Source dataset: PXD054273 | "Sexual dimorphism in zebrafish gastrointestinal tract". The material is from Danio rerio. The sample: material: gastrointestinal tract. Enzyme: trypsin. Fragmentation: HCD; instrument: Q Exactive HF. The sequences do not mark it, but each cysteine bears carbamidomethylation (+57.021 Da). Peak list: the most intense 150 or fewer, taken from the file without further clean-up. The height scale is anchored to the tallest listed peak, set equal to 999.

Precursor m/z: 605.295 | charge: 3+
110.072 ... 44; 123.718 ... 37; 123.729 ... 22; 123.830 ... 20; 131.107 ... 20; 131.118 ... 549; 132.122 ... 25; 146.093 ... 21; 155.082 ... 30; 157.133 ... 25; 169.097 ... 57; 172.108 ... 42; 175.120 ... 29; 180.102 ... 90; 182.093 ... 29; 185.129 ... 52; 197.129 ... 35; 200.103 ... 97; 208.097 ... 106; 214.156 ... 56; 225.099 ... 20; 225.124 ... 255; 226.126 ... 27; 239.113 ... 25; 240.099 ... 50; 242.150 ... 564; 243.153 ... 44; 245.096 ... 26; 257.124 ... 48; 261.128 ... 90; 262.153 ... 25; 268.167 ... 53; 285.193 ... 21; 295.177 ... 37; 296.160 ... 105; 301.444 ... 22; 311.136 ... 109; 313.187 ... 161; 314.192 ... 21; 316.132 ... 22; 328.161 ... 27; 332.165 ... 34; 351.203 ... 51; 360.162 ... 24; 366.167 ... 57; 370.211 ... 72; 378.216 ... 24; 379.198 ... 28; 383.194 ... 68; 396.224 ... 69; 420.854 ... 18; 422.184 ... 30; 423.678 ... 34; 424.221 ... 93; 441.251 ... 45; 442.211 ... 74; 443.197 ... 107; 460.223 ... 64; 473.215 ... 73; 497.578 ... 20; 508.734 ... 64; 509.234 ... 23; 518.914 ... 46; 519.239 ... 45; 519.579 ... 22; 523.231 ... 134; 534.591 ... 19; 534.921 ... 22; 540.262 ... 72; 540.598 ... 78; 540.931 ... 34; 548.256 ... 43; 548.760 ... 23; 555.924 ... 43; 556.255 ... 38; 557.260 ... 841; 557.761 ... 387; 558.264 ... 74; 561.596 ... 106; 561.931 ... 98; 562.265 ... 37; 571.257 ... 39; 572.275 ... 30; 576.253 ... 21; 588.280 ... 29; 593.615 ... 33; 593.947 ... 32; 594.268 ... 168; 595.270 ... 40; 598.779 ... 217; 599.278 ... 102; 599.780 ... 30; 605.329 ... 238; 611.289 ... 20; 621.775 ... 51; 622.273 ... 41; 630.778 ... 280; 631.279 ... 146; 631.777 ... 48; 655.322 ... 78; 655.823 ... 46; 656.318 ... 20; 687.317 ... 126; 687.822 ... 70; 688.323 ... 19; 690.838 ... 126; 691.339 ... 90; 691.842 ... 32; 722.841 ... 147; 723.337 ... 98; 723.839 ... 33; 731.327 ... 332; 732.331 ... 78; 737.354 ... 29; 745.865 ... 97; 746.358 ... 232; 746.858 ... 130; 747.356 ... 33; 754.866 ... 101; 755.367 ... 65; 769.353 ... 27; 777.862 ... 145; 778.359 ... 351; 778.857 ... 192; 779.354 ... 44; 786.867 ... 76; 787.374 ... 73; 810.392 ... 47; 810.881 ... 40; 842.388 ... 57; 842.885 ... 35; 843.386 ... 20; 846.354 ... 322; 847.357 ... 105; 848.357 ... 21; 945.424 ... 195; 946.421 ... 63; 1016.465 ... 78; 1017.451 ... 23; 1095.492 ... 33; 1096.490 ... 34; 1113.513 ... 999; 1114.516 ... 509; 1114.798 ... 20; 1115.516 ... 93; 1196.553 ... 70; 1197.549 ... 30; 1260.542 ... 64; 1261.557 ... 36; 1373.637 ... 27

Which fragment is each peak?
y1 +R = 175.120; y2 +S = 262.153; y3 +C = 422.184; y4 +T = 523.231; y5 +A = 594.268; y6 +H = 731.327; y6++ = 366.167; y7 +D = 846.354; y7++ = 423.678; y8 +V = 945.424; y8++ = 473.215; y9 +A = 1016.465; y9++ = 508.734; y10 +P = 1113.513; y10++ = 557.260; y11 +M[Oxidation] = 1260.542; y11++ = 630.778; y12 +L = 1373.637; y12++ = 687.317; y13++ +A = 722.841; y14++ +Q = 786.867; b2 +LQ = 242.150; b3 +Q = 370.211; b4 +A = 441.251; y5-H2O = 576.253; y10-H2O = 1095.492; y10-NH3 = 1096.490; y10-H2O++ = 548.256; y11-CH4SO = 1196.553; y11-CH4SO++ = 598.779; y11-H2O++ = 621.775; y12-CH4SO++ = 655.322; y13-CH4SO++ = 690.838; y14-CH4SO++ = 754.866; y14-H2O++ = 777.862; y14-NH3++ = 778.359; y15-NH3++ = 842.388; b2-NH3 = 225.124; b4-NH3 = 424.221; a2 = 214.156; internal AL-CO = 157.133; internal PA = 169.097; internal QA-CO = 172.108; internal AL = 185.129; internal QA = 200.103; internal M[Oxidation]P = 245.096; internal QQ = 257.124; internal LM[Oxidation] = 261.128; internal PAV = 268.167; internal QAL = 313.187; internal M[Oxidation]PA = 316.132; internal QQA = 328.161; internal ALM[Oxidation] = 332.165; internal PAVD = 383.194; internal QALM[Oxidation] = 460.223; imm(H) = 110.072; b2-NH3 isotope = 226.126; b2 isotope = 243.153; internal QAL isotope = 314.192; y9++ isotope = 509.234; y10-H2O++ isotope = 548.760; y10++ isotope = 557.761; y10++ 2nd isotope = 558.264; y5 isotope = 595.270; y11-CH4SO++ isotope = 599.278; y11-CH4SO++ 2nd isotope = 599.780; y11-H2O++ isotope = 622.273; y11++ isotope = 631.279; y11++ 2nd isotope = 631.777; y12-CH4SO++ isotope = 655.823; y12++ isotope = 687.822; y12++ 2nd isotope = 688.323; y13-CH4SO++ isotope = 691.339; y13-CH4SO++ 2nd isotope = 691.842; y13++ isotope = 723.337; y13++ 2nd isotope = 723.839; y6 isotope = 732.331; y14-CH4SO++ isotope = 755.367; y14-NH3++ isotope = 778.857; y14-NH3++ 2nd isotope = 779.354; y14++ isotope = 787.374; y15-NH3++ isotope = 842.885; y15-NH3++ 2nd isotope = 843.386; y7 isotope = 847.357; y7 2nd isotope = 848.357; y8 isotope = 946.421; y10 isotope = 1114.516; y10 2nd isotope = 1115.516; y11-CH4SO isotope = 1197.549

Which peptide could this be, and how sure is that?
1. LQQALM[Oxidation]PAVDHATCSR, 0.99

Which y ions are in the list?
y1, y2, y3, y4, y5, y6, y7, y8, y9, y10, y11, y12, y13 and y14.

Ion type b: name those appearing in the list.
b2, b3 and b4.